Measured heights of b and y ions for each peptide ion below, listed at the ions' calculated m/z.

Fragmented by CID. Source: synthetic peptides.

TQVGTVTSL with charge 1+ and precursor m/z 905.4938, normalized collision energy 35
(320.182, 476) y3;(329.182, 595) b3
(386.203, 238) b4;(419.250, 119) y4
(487.251, 1428) b5;(520.298, 476) y5
(577.319, 1786) y6;(586.320, 8096) b6
(676.388, 10000) y7;(687.367, 4524) b7
(774.399, 5117) b8

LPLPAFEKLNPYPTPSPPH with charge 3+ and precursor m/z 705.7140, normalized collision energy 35
(211.144, 300) b2;(324.228, 800) b3
(350.182, 1100) y3;(366.687, 300) y7^2+
(492.318, 100) b5;(496.745, 300) y9^2+
(534.267, 800) y5;(553.767, 300) y10^2+
(562.329, 200) b10^2+;(610.856, 200) b11^2+
(635.315, 700) y6;(639.386, 200) b6
(674.356, 200) y12^2+;(692.387, 2200) b12^2+
(732.367, 4399) y7;(738.878, 100) y13^2+
(768.429, 300) b7;(791.437, 400) b14^2+
(812.412, 400) y14^2+;(847.930, 400) y15^2+
(883.480, 1100) b16^2+;(895.431, 200) y8
(896.524, 10000) b8;(952.999, 1700) y17^2+
(980.533, 100) b18^2+;(992.484, 700) y9
(1001.525, 300) y18^2+;(1106.526, 300) y10
(1123.651, 400) b10;(1383.767, 200) b12

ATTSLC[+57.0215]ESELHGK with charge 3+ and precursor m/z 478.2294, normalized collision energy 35
(173.092, 600) b2;(335.680, 200) y6^2+
(454.277, 200) y4;(536.758, 300) y9^2+
(580.274, 1300) y10^2+;(630.798, 10000) y11^2+
(670.352, 200) y6;(681.322, 500) y12^2+

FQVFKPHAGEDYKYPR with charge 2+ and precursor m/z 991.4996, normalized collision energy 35
(375.203, 700) b3;(435.235, 200) y3
(522.271, 200) b4;(618.294, 200) y10^2+
(650.366, 100) b5;(666.820, 400) y11^2+
(726.393, 2200) y5;(730.868, 500) y12^2+
(747.419, 100) b6;(804.402, 600) y13^2+
(841.420, 500) y6;(853.936, 600) y14^2+
(855.917, 100) b14^2+;(884.478, 500) b7
(904.444, 100) b15^2+;(917.965, 200) y15^2+
(955.515, 900) b8;(970.463, 200) y7
(1027.484, 1000) y8;(1098.521, 700) y9
(1141.579, 300) b10;(1235.580, 500) y10
(1256.606, 1500) b11;(1332.633, 10000) y11
(1460.728, 500) y12;(1547.764, 500) b13
(1607.797, 300) y13;(1706.865, 200) y14
(1710.828, 200) b14

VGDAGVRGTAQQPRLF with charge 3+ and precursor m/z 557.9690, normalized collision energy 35
(266.666, 300) y4^2+;(272.124, 900) b3
(328.180, 100) b7^2+;(343.161, 1000) b4
(394.724, 400) y6^2+;(400.183, 300) b5
(407.214, 300) b9^2+;(430.243, 100) y7^2+
(435.271, 200) y3;(442.733, 600) b10^2+
(499.251, 400) b6;(506.762, 1200) b11^2+
(509.277, 300) y9^2+;(532.324, 5898) y4
(570.791, 1700) b12^2+;(587.328, 1000) y10^2+
(636.862, 900) y11^2+;(655.352, 300) b7
(660.383, 1899) y5;(665.373, 5498) y12^2+
(697.368, 300) b14^2+;(700.891, 4500) y13^2+
(753.910, 1700) b15^2+;(758.405, 10000) y14^2+
(786.916, 10000) y15^2+;(788.441, 2700) y6
(813.421, 300) b9;(859.478, 300) y7
(884.458, 600) b10;(1012.517, 300) b11

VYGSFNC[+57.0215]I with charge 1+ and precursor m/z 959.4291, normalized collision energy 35
(292.133, 1000) y2;(406.175, 4500) y3
(407.193, 500) b4;(553.244, 2500) y4
(554.261, 1400) b5;(640.276, 2400) y5
(668.304, 6699) b6;(697.297, 10000) y6
(828.334, 7402) b7;(860.361, 2700) y7

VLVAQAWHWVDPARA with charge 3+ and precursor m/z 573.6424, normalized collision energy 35
(213.160, 1100) b2;(312.228, 400) b3
(383.265, 200) b4;(414.246, 1100) y4
(476.243, 800) y8^2+;(511.324, 200) b5
(529.273, 1600) y5;(546.293, 600) b9^2+
(582.361, 400) b6;(595.827, 700) b10^2+
(604.802, 1000) y10^2+;(628.341, 200) y6
(653.341, 400) b11^2+;(668.831, 800) y11^2+
(704.349, 2500) y12^2+;(753.884, 10000) y13^2+
(768.440, 200) b7;(810.426, 800) y14^2+
(814.421, 300) y7;(815.436, 300) b14^2+
(1091.578, 100) b9

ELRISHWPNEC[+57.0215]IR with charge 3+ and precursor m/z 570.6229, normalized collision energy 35
(175.119, 400) y1;(346.163, 200) y5^2+
(368.709, 1500) b6^2+;(394.690, 3899) y6^2+
(399.235, 100) b3;(448.234, 3101) y3
(461.748, 3799) b7^2+;(487.729, 3501) y7^2+
(510.275, 600) b8^2+;(512.319, 200) b4
(556.259, 300) y8^2+;(577.276, 500) y4
(599.351, 300) b5;(631.817, 100) b10^2+
(656.317, 100) y10^2+;(691.319, 900) y5
(711.833, 100) b11^2+;(734.367, 200) y11^2+
(736.410, 6602) b6;(768.375, 200) b12^2+
(788.372, 10000) y6;(922.489, 1700) b7
(974.451, 400) y7